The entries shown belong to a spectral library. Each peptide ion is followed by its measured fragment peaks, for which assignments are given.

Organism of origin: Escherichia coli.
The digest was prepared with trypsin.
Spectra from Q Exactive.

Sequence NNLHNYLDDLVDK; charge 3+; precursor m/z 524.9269
[136.08, 1.000] [immonium Y] [110.07, 0.784] [immonium H] [262.14, 0.715] [y(2)] [704.35, 0.540] [y(6)] [147.11, 0.476] [y(1)]
[344.14, 0.333] [int(LDD)] [129.10, 0.332] [y(1)-H2O] [361.21, 0.314] [y(3)] [120.08, 0.304] [210.03, 0.268]
[130.09, 0.253] [y(1)-NH3] [474.29, 0.203] [y(4)] [252.11, 0.194] [int(HN)] [201.12, 0.157] [int(LD-CO)] [184.07, 0.152]
[589.32, 0.146] [y(5)] [229.12, 0.146] [int(LD)] [251.15, 0.134] [int(LH)] [585.33, 0.128] [739.32, 0.120] [b(6)-NH3]
[134.99, 0.115] [559.23, 0.114] [175.12, 0.112] [593.28, 0.108] [b(5)] [167.05, 0.108]
[304.82, 0.097] [616.30, 0.096] [y(10)^2] [231.06, 0.096] [int(DD)] [285.13, 0.096] [229.09, 0.095] [b(2)]
[817.43, 0.092] [y(7)] [195.04, 0.090] [212.07, 0.090] [b(2)-NH3] [697.30, 0.088] [316.15, 0.087]
[364.68, 0.085] [576.25, 0.084] [b(5)-NH3] [756.34, 0.083] [b(6)] [462.21, 0.082] [b(4)-NH3] [356.16, 0.080]
[445.18, 0.076] [218.15, 0.075] [159.09, 0.074] [244.13, 0.071] [y(2)-H2O] [257.14, 0.070]
[1094.53, 0.069] [y(9)] [130.07, 0.068] [234.12, 0.067] [534.24, 0.064] [102.06, 0.062]
[209.14, 0.062] [226.12, 0.062] [722.29, 0.061] [136.99, 0.061] [250.12, 0.060]
[421.22, 0.060] [734.86, 0.058] [119.05, 0.057] [365.19, 0.055] [int(NLH)] [347.65, 0.055]
[375.18, 0.055] [211.14, 0.054] [420.20, 0.052] [415.17, 0.049] [int(HNY)]
How sure: 99%

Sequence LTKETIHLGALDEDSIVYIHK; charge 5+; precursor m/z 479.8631
[659.39, 1.000] [y(5)] [532.81, 0.984] [b(10)^2] [560.32, 0.771] [y(4)] [284.17, 0.702] [y(2)] [497.29, 0.554] [b(9)^2]
[266.16, 0.392] [y(2)-H2O] [173.13, 0.391] [518.81, 0.349] [187.14, 0.293] [a(2)] [397.26, 0.280] [y(3)]
[850.48, 0.274] [217.08, 0.253] [int(DE-CO)] [129.10, 0.242] [y(1)-H2O] [414.21, 0.238] [int(YIH)] [646.86, 0.230] [b(12)^2]
[245.08, 0.209] [int(DE)] [610.31, 0.201] [430.26, 0.195] [y(7)^2] [412.24, 0.186] [b(7)^2] [399.19, 0.182]
[215.14, 0.177] [b(2)] [772.47, 0.175] [y(6)] [539.80, 0.173] [251.15, 0.170] [int(IH)] [722.38, 0.156]
[513.28, 0.153] [int(VYIH)] [367.09, 0.153] [476.27, 0.148] [precursor-H2O^5] [487.77, 0.138] [y(8)^2] [330.20, 0.137] [y(5)^2]
[523.80, 0.135] [b(10)-H2O^2] [381.18, 0.130] [589.35, 0.130] [b(11)^2] [823.47, 0.124] [b(7)] [300.60, 0.118]
[850.42, 0.114] [298.14, 0.114] [468.78, 0.113] [b(8)^2] [543.29, 0.112] [425.74, 0.110]
[379.25, 0.106] [y(3)-H2O] [860.51, 0.106] [963.55, 0.106] [354.91, 0.105] [1120.57, 0.102]
[1071.27, 0.102] [461.10, 0.101] [467.24, 0.101] [974.53, 0.099] [y(8)] [205.43, 0.096]
[1139.71, 0.096] [454.36, 0.095] [390.22, 0.094] [531.66, 0.093] [142.12, 0.093]
[315.26, 0.092] [140.09, 0.091] [290.79, 0.091] [251.43, 0.091] [286.30, 0.090]
[314.10, 0.087] [169.13, 0.081] [136.14, 0.079] [169.16, 0.078]
How sure: 99%